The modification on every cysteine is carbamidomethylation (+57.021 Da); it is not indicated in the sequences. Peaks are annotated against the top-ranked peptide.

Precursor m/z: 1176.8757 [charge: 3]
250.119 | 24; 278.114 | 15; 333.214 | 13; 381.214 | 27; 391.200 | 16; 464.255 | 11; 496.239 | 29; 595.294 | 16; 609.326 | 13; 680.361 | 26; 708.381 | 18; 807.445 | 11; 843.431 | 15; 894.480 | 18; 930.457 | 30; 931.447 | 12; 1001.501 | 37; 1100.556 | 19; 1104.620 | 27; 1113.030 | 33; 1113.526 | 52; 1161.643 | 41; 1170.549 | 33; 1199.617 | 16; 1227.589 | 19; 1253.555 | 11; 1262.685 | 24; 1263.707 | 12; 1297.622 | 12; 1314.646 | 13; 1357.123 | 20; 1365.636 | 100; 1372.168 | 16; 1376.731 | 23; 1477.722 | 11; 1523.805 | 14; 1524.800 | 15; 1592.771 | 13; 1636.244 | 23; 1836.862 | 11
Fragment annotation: 333.214: y3 +SVK; 464.255: y4 +M; 595.294: y5 +M; 708.381: y6 +L; 807.445: y7 +V; 894.480: y8 +S; 1104.620: y10 +PL; 1161.643: y11 +G; 1262.685: y12 +T; 1376.731: y13 +N; 1523.805: y14 +F; 1227.589: y22++; 680.361: y13-NH3++; 1524.800: y14 isotope
Rank 1: SK(+43.01)PMEEDTNQGKTEEEEFNTGPLSVLMMSVK
Assignment confidence: 0.25
Runners-up: SKPMEEDTNQGK(+43.01)TEEEEFNTGPLSVLMMSVK, 0.05
The site of the modification is ambiguous.
Measured neutral mass: 3527.605 Da

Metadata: Sample organism: Arabidopsis thaliana. The protein sample was treated with trypsin for digestion. Mass spectrometer Q Exactive, fragmentation HCD.